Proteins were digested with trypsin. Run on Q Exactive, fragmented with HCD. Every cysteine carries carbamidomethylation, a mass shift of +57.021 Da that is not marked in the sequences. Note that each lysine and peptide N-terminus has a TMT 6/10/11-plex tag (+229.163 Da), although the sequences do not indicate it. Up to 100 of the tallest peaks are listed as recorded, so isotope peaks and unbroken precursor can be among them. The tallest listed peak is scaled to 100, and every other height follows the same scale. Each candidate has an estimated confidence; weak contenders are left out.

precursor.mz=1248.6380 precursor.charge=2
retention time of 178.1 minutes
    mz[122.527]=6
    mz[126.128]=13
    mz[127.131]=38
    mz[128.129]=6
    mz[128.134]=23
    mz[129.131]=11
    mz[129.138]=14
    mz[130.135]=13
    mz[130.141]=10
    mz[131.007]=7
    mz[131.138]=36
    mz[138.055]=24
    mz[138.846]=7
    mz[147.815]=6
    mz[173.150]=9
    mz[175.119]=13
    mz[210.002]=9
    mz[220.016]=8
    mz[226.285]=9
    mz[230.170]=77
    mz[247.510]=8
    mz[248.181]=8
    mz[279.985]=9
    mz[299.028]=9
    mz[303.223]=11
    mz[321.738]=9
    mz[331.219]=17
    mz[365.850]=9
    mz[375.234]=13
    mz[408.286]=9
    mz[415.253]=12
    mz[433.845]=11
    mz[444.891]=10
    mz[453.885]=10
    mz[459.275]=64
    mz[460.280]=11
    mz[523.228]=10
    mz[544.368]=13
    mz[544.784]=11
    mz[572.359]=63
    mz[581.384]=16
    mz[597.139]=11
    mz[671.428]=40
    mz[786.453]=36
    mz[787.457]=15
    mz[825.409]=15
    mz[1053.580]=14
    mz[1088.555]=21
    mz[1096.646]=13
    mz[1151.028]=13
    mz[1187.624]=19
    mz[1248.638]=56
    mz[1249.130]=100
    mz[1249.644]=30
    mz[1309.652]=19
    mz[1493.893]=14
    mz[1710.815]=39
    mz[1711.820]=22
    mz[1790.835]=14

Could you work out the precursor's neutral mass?
2495.261 Da, the result of (m/z minus 1.00728) times 2.

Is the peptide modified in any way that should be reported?
No, there is none to report.

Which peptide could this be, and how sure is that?
TQIVDCAAVANWIFSSELSR, 99%

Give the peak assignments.
  126.128 reporter
  127.131 reporter
  128.129 reporter
  128.134 reporter
  129.131 reporter
  129.138 reporter
  130.135 reporter
  130.141 reporter
  131.138 reporter
  175.119 y1
  230.170 intact tag
  303.223 a1
  331.219 b1
  375.234 y3
  459.275 b2
  460.280 b2+i
  544.368 a3
  572.359 b3
  671.428 b4
  786.453 b5
  787.457 b5+i
  825.409 y7
  1088.555 b8
  1187.624 b9
  1248.638 precursor^2
  1249.130 precursor^2+i
  1309.652 y11
  1710.815 y15
  1711.820 y15+i

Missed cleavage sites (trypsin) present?
Zero.

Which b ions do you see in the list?
b1, b2, b3, b4, b5, b8 and b9.

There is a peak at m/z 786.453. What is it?
m/z 786.453 is due to b5, that is, the first 5 residues (TQIVD), charge 1+.